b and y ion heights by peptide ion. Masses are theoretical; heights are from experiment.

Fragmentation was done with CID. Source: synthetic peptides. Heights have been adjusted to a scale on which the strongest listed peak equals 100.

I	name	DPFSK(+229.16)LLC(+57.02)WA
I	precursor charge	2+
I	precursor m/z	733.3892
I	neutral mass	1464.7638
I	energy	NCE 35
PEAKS
(1190.6440 13) <b8>
(1106.6229 3) <y7>
(1030.6134 33) <b7>
(1019.5909 2) <y6>
(917.5294 8) <b6>
(804.4453 8) <b5>
(688.8654 100) <b9²⁺>
(675.8757 6) <y9²⁺>
(662.3331 8) <y5>
(627.3493 4) <y8²⁺>
(595.8257 27) <b8²⁺>
(549.2490 4) <y4>
(515.8104 4) <b7²⁺>
(459.2683 2) <b6²⁺>
(436.1649 15) <y3>
(360.1554 1) <b3>
(276.1343 6) <y2>

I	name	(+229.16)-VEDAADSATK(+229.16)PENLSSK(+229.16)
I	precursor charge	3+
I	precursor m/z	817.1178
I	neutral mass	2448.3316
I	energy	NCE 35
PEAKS
(1619.9369 1) <y11>
(1461.8677 4) <y9>
(1446.7841 5) <b10>
(1360.8201 2) <y8>
(1089.5261 5) <b9>
(1061.0574 32) <y16²⁺>
(1037.5388 3) <b16²⁺>
(1003.5621 100) <y7>
(996.5361 22) <y15²⁺>
(994.0228 5) <b15²⁺>
(988.4785 9) <b8>
(950.5068 16) <b14²⁺>
(939.0226 100) <y14²⁺>
(917.4413 8) <b7>
(906.5094 3) <y6>
(903.5041 15) <y13²⁺>
(893.9648 26) <b13²⁺>
(867.9855 14) <y12²⁺>
(836.9434 17) <b12²⁺>
(830.4093 74) <b6>
(810.4720 36) <y11²⁺>
(777.4668 22) <y5>
(772.4221 2) <b11²⁺>
(766.9561 15) <y10²⁺>
(731.4375 18) <y9²⁺>
(723.8957 91) <b10²⁺>
(715.3824 37) <b5>
(680.9136 25) <y8²⁺>
(663.4238 12) <y4>
(644.3453 12) <b4>
(573.3082 76) <b3>
(550.3398 20) <y3>
(502.2847 2) <y7²⁺>
(463.3078 9) <y2>
(458.2812 12) <b2>
(376.2757 5) <y1>
(329.2386 10) <b1>

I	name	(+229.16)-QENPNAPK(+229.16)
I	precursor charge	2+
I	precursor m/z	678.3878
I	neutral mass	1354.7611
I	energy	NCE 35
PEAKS
(998.5468 17) <y7>
(980.4999 5) <b7>
(883.4471 62) <b6>
(869.5042 34) <y6>
(812.4100 19) <b5>
(755.4613 74) <y5>
(698.3671 4) <b4>
(658.4086 7) <y4>
(601.3143 74) <b3>
(544.3656 12) <y3>
(499.7770 3) <y7²⁺>
(487.2714 59) <b2>
(473.3285 100) <y2>
(435.2558 2) <y6²⁺>
(376.2757 11) <y1>
(358.2288 29) <b1>
(329.7079 6) <y4²⁺>

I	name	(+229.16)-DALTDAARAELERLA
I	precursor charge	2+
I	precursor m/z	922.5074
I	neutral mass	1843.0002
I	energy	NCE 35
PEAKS
(1499.8176 2) <y14>
(1485.7747 7) <b12>
(1428.7805 2) <y13>
(1356.7321 2) <b11>
(1315.6964 1) <y12>
(1243.6479 9) <b10>
(1214.6488 2) <y11>
(1114.6053 2) <b9>
(1099.6218 31) <y10>
(1043.5682 4) <b8>
(1028.5847 18) <y9>
(957.5476 2) <y8>
(887.4672 25) <b7>
(877.9836 30) <b14²⁺>
(821.4415 20) <b13²⁺>
(816.4301 20) <b6>
(801.4465 10) <y7>
(750.4125 100) <y14²⁺>
(745.3929 37) <b5>
(743.3910 6) <b12²⁺>
(730.4094 3) <y6>
(714.8939 28) <y13²⁺>
(678.8697 2) <b11²⁺>
(658.3519 3) <y12²⁺>
(630.3660 3) <b4>
(622.3276 2) <b10²⁺>
(601.3668 13) <y5>
(550.3146 13) <y10²⁺>
(529.3184 4) <b3>
(514.7960 6) <y9²⁺>
(488.2827 1) <y4>
(416.2343 7) <b2>
(359.2401 6) <y3>
(345.1971 4) <b1>

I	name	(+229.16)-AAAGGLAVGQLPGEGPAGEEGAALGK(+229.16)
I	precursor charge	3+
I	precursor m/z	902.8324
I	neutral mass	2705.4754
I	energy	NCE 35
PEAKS
(1832.9703 1) <b19>
(1681.8959 1) <y16>
(1646.9064 5) <b17>
(1568.8118 20) <y15>
(1478.8164 3) <b15>
(1421.7950 10) <b14>
(1414.7375 1) <y13>
(1292.7524 1) <b13>
(1285.6949 11) <y12>
(1235.7310 1) <b12>
(1228.6735 9) <y11>
(1138.6782 85) <b11>
(1132.6078 1) <y23²⁺>
(1131.6207 3) <y10>
(1104.0970 1) <y22²⁺>
(1075.5864 4) <y21²⁺>
(1060.5836 8) <y9>
(1025.5941 19) <b10>
(1019.0443 2) <y20²⁺>
(1003.5621 3) <y8>
(983.5258 7) <y19²⁺>
(933.9916 12) <y18²⁺>
(874.5195 9) <y7>
(841.4515 25) <y16²⁺>
(840.5141 19) <b8>
(784.9095 100) <y15²⁺>
(745.4769 10) <y6>
(741.4457 21) <b7>
(707.8724 6) <y13²⁺>
(688.4555 8) <y5>
(670.4086 13) <b6>
(643.3511 15) <y12²⁺>
(617.4184 16) <y4>
(614.8404 6) <y11²⁺>
(566.3140 1) <y10²⁺>
(557.3245 4) <b5>
(546.3813 15) <y3>
(530.7955 3) <y9²⁺>
(502.2847 2) <y8²⁺>
(500.3030 1) <b4>
(443.2816 2) <b3>
(433.2972 23) <y2>
(376.2757 13) <y1>
(344.7314 3) <y5²⁺>
(301.2073 1) <b1>

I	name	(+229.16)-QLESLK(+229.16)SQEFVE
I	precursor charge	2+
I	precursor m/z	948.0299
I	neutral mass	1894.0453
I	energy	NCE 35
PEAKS
(1648.9310 1) <b10>
(1537.8311 5) <y11>
(1501.8627 1) <b9>
(1424.7471 4) <y10>
(1372.8201 1) <b8>
(1295.7045 8) <y9>
(1244.7615 2) <b7>
(1208.6724 4) <y8>
(1157.7294 6) <b6>
(1095.5884 6) <y7>
(874.5034 100) <b11²⁺>
(824.9692 96) <b10²⁺>
(800.4716 11) <b5>
(769.4192 2) <y11²⁺>
(751.4349 64) <b9²⁺>
(738.3304 2) <y6>
(712.8771 2) <y10²⁺>
(687.3875 23) <b4>
(622.8843 7) <b7²⁺>
(600.3555 13) <b3>
(579.3683 8) <b6²⁺>
(471.3128 3) <b2>
(358.2288 6) <b1>

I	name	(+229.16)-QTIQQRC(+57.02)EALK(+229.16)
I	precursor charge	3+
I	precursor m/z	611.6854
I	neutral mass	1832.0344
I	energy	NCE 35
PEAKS
(1457.7732 2) <b10>
(849.4702 37) <y5>
(828.4777 18) <b5>
(738.4137 100) <y10²⁺>
(729.3903 33) <b10²⁺>
(700.4191 33) <b4>
(689.4395 27) <y4>
(687.8899 22) <y9²⁺>
(672.8482 22) <b9²⁺>
(637.3297 53) <b8²⁺>
(631.3478 12) <y8²⁺>
(572.3605 45) <b3>
(567.3185 14) <y7²⁺>
(560.3969 67) <y3>
(503.2893 14) <y6²⁺>
(492.7930 39) <b6²⁺>
(489.3598 35) <y2>
(459.2765 18) <b2>
(376.2757 51) <y1>
(358.2288 20) <b1>

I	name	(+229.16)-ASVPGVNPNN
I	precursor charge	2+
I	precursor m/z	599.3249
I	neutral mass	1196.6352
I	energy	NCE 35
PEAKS
(1065.5890 1) <b9>
(951.5461 3) <b8>
(897.4424 2) <y9>
(854.4933 80) <b7>
(810.4105 3) <y8>
(740.4504 64) <b6>
(711.3420 90) <y7>
(641.3820 2) <b5>
(614.2892 2) <y6>
(584.3605 22) <b4>
(557.2678 14) <y5>
(487.3078 100) <b3>
(458.1994 53) <y4>
(388.2393 2) <b2>
(344.1565 51) <y3>
(301.2073 2) <b1>
(247.1037 3) <y2>

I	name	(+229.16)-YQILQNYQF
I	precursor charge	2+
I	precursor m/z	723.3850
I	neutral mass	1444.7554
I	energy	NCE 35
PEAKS
(1152.6251 100) <b7>
(989.5618 58) <b6>
(925.4778 11) <y7>
(875.5188 95) <b5>
(812.3937 26) <y6>
(747.4603 90) <b4>
(699.3097 42) <y5>
(634.3762 58) <b3>
(571.2511 32) <y4>
(521.2921 16) <b2>
(457.2082 16) <y3>
(393.2336 5) <b1>
(294.1448 32) <y2>

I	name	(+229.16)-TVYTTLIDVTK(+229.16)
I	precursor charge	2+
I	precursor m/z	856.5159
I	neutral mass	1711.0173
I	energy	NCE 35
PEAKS
(1381.8140 22) <y10>
(1336.7561 10) <b10>
(1282.7456 44) <y9>
(1235.7085 19) <b9>
(1136.6400 100) <b8>
(1119.6823 37) <y8>
(1021.6131 38) <b7>
(1018.6346 31) <y7>
(917.5869 28) <y6>
(908.5291 39) <b6>
(804.5028 47) <y5>
(795.4450 32) <b5>
(694.3973 26) <b4>
(691.4188 59) <y4>
(593.3496 34) <b3>
(576.3918 99) <y3>
(477.3234 32) <y2>
(459.2971 1) <y6²⁺>
(430.2863 26) <b2>
(402.7551 8) <y5²⁺>
(376.2757 18) <y1>
(331.2179 18) <b1>

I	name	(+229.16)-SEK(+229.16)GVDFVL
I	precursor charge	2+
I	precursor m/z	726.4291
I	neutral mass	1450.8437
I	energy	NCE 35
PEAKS
(1006.6135 2) <y7>
(660.8818 42) <b8²⁺>
(611.3476 39) <b7²⁺>
(537.8134 100) <b6²⁺>
(480.2999 4) <b5²⁺>
(446.2448 2) <b2>
(430.7657 2) <b4²⁺>

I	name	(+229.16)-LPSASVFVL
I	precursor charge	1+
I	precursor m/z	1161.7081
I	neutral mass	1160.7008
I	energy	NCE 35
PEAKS
(1030.6134 100) <b8>
(931.5450 81) <b7>
(819.4611 18) <y8>
(784.4766 41) <b6>
(685.4082 26) <b5>
(598.3762 10) <b4>
(527.3391 4) <b3>
(343.2543 6) <b1>

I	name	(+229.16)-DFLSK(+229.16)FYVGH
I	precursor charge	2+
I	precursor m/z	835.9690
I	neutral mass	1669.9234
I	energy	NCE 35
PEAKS
(1515.8612 17) <b9>
(1458.8397 11) <b8>
(1359.7712 12) <b7>
(1326.7407 12) <y9>
(1196.7080 9) <b6>
(1179.6724 6) <y8>
(1066.5883 13) <y7>
(1049.6395 8) <b5>
(979.5563 7) <y6>
(758.4342 78) <b9²⁺>
(729.9235 100) <b8²⁺>
(692.3817 6) <b4>
(680.3893 65) <b7²⁺>
(663.8740 6) <y9²⁺>
(622.2984 5) <y5>
(605.3496 10) <b3>
(598.8576 28) <b6²⁺>
(590.3398 2) <y8²⁺>
(533.7978 1) <y7²⁺>
(525.3234 9) <b5²⁺>
(492.2656 8) <b2>
(475.2299 4) <y4>
(345.1971 14) <b1>
(312.1666 2) <y3>

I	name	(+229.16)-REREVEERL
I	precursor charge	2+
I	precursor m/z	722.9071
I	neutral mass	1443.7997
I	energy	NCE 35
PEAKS
(1157.6112 6) <b7>
(1059.5430 1) <y8>
(1028.5686 21) <b6>
(930.5003 2) <y7>
(800.4576 3) <b4>
(774.3992 3) <y6>
(671.4150 12) <b3>
(657.3598 100) <b8²⁺>
(645.3566 14) <y5>
(579.3093 5) <b7²⁺>
(530.2751 2) <y8²⁺>
(515.3139 6) <b2>
(514.7880 3) <b6²⁺>
(450.2667 1) <b5²⁺>
(417.2456 20) <y3>
(387.7032 1) <y6²⁺>
(386.2713 8) <b1>
(323.1819 1) <y5²⁺>
(288.2030 7) <y2>